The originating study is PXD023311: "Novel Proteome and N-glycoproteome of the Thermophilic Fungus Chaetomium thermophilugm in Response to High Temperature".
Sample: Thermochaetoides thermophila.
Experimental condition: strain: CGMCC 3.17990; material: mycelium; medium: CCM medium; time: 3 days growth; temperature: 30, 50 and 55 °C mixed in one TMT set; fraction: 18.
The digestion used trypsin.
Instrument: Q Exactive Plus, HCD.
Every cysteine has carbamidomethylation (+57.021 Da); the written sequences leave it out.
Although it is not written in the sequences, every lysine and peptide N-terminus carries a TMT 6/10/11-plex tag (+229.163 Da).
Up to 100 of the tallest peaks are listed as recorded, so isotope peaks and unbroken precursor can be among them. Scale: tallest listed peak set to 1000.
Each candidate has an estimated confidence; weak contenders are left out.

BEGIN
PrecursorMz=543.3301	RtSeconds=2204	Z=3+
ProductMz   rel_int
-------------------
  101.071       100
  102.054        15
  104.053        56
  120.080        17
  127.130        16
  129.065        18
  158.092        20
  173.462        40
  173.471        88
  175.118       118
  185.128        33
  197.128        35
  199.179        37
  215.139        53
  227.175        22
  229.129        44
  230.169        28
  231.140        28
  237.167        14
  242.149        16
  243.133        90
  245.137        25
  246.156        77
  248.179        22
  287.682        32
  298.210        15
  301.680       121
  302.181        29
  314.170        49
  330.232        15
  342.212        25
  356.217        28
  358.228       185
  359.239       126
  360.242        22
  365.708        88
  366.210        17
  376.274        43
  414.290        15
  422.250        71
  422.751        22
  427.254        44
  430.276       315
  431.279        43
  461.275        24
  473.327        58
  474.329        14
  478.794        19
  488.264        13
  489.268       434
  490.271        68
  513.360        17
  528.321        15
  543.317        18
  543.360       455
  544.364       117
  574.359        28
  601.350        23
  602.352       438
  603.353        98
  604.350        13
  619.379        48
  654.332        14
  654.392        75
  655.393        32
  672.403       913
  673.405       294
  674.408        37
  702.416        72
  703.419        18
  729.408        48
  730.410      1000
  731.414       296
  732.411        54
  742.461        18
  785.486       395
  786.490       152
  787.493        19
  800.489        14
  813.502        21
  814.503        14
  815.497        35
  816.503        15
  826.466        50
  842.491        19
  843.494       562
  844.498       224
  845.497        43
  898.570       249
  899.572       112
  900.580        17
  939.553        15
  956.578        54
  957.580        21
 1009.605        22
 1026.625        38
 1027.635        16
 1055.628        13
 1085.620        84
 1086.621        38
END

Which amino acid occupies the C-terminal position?
R = arginine.

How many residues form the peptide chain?
It has 12 residues.

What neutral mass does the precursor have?
1626.968 Da. Working: subtract the proton mass 1.00728 from the m/z, then multiply by 3.

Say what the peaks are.
175.118  y1 +R
246.156  y2 +A
359.239  y3 +I
430.276  y4 +A
672.403  y6 +EL
785.486  y7 +I
898.570  y8 +L
1026.625  y9 +Q
358.228  b1 +Q
489.268  b2 +M
602.352  b3 +L
730.410  b4 +Q
843.494  b5 +L
956.578  b6 +I
1085.620  b7 +E
158.092  y1-NH3
229.129  y2-NH3
342.212  y3-NH3
654.392  y6-H2O
1009.605  y9-NH3
826.466  b5-NH3
939.553  b6-NH3
330.232  a1
461.275  a2
574.359  a3
702.416  a4
815.497  a5
185.128  LA internal
199.179  LI-CO internal
215.139  IE-CO internal
227.175  LI internal
242.149  LQ internal
243.133  IE internal
298.210  LAI internal
314.170  ELA internal
356.217  LIE internal
427.254  IELA internal
101.071  imm. Q
102.054  imm. E
104.053  imm. M
230.169  tag ion
127.130  reporter
360.242  y3 iso1
431.279  y4 iso1
490.271  b2 iso1
603.353  b3 iso1
655.393  y6-H2O iso1
673.405  y6 iso1
674.408  y6 iso2
703.419  a4 iso1
731.414  b4 iso1
732.411  b4 iso2
786.490  y7 iso1
787.493  y7 iso2
816.503  a5 iso1
844.498  b5 iso1
845.497  b5 iso2
899.572  y8 iso1
900.580  y8 iso2
957.580  b6 iso1
1027.635  y9 iso1
1086.621  b7 iso1

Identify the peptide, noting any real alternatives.
QMLQLIELAIAR [99%]

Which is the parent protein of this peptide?
PHD-type domain-containing protein (CTHT_0014220, G0S1N3, Chaetomium thermophilum), residues 350 to 361.

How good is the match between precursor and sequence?
Compared with the calculated m/z (543.3304), the error amounts to -0.6 ppm.

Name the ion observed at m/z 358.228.
m/z 358.228 is due to b1, that is, the first residue (Q), charge 1+.

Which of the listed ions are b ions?
b1, b2, b3, b4, b5, b6 and b7.